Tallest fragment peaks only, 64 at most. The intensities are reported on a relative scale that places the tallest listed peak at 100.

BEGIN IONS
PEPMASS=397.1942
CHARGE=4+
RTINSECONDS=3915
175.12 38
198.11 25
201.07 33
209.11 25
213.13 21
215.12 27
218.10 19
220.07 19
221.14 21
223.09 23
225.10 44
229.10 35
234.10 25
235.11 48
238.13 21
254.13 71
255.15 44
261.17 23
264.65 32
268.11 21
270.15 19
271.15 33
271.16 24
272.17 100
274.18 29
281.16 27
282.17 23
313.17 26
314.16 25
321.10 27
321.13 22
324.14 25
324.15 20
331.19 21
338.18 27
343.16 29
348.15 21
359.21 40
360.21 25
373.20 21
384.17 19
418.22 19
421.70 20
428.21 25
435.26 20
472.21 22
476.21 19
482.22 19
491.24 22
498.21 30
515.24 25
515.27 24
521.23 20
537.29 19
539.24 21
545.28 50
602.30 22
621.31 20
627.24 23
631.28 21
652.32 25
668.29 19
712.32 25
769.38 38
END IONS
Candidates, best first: {"DFNRFHSHWSPR": "probable"}
Error: +9.0 ppm | Neutral mass: 1584.748 Da
Annotation: 175.12 [y1], 272.17 [y2], 359.21 [y3], 545.28 [y4], 769.38 [y6], 521.23 [b8^2+], 255.15 [y2-NH3], 515.24 [b4-H2O], 235.11 [a2], 418.22 [int(FNR)], 498.21 [int(SHWS)]

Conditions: Conditions of this sample: organism: adeno-associated virus (recombinant vector); strain: AAV serotype 5; material: purified recombinant AAV vector preparation. Enzyme: Asp-N. Analysis was carried out on timsTOF fleX MALDI-2.